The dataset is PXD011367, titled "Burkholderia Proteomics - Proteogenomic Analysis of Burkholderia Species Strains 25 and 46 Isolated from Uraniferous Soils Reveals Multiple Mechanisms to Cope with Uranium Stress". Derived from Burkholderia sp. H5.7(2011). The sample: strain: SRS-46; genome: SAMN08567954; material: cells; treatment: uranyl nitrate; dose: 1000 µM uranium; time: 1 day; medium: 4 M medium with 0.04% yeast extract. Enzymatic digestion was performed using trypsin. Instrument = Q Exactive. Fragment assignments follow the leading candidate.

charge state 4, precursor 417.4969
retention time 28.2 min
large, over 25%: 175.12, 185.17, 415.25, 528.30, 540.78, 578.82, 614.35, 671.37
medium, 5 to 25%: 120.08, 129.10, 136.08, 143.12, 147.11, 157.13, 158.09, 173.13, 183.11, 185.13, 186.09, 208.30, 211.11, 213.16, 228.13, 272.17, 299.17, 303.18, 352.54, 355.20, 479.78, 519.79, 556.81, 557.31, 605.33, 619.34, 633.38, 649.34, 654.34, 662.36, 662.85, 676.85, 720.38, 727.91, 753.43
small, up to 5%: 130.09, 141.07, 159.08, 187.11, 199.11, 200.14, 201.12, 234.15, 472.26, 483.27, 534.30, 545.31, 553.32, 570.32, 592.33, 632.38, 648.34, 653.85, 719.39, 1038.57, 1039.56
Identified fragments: y1-NH3 (158.09), y1 (175.12), a2 (185.17), int NA (186.09), int TP (199.11), int LN-CO (200.14), b2 (213.16), int LN (228.13), int LNA (299.17), y2 (303.18), y8^3+ (352.54), int PEK (355.20), y6^2+ (415.25), y7^2+ (479.78), y8-NH3^2+ (519.79), y8^2+ (528.30), y4 (545.31), b10-NH3^2+ (553.32), y9-NH3^2+ (570.32), y9^2+ (578.82), y10-H2O^2+ (605.33), y10^2+ (614.35), y11-H2O^2+ (662.36), y11-NH3^2+ (662.85), y11^2+ (671.37), y12-NH3^2+ (719.39), y12^2+ (727.91), int PEKRIE (753.43), y8-NH3 (1038.57)
Call: IVLNATPEKRIEQR
Match confidence: low
Runners-up: LVLNATPEKRIEQR, low
I/L variants: identical fragment masses.